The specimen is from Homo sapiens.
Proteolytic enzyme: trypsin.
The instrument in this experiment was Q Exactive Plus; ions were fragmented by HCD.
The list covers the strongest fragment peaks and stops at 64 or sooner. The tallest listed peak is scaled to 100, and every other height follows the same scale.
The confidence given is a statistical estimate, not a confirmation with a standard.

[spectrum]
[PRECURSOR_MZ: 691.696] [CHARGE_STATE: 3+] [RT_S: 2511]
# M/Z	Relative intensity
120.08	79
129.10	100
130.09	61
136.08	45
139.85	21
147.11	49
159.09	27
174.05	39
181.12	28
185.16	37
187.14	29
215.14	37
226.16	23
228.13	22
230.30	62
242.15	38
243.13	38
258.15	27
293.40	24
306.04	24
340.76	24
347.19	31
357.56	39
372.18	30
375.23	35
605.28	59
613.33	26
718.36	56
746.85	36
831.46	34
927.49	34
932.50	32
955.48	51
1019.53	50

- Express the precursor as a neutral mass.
  The neutral mass is 2072.066 Da, from (m/z − 1.00728) × 3.

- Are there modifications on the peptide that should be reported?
  No, there is none to report.

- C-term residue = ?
  K, that is, lysine.

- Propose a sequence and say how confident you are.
  KLQNELDNVSTLLEEAEK [0.99]

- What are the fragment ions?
  y1-H2O+ 129.10 | y1-NH3+ 130.09 | y1+ 147.11 | y2-H2O+ 258.15 | y3+ 347.19 | y5+ 605.28 | b5+ 613.33 | y6+ 718.36 | y7+ 831.46 | a8+ 927.49 | y8+ 932.50 | b8+ 955.48 | y9+ 1019.53

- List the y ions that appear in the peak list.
  y1, y3, y5, y6, y7, y8 and y9.

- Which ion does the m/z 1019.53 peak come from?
  m/z 1019.53 is y9+: the last 9 residues (STLLEEAEK), charge 1+.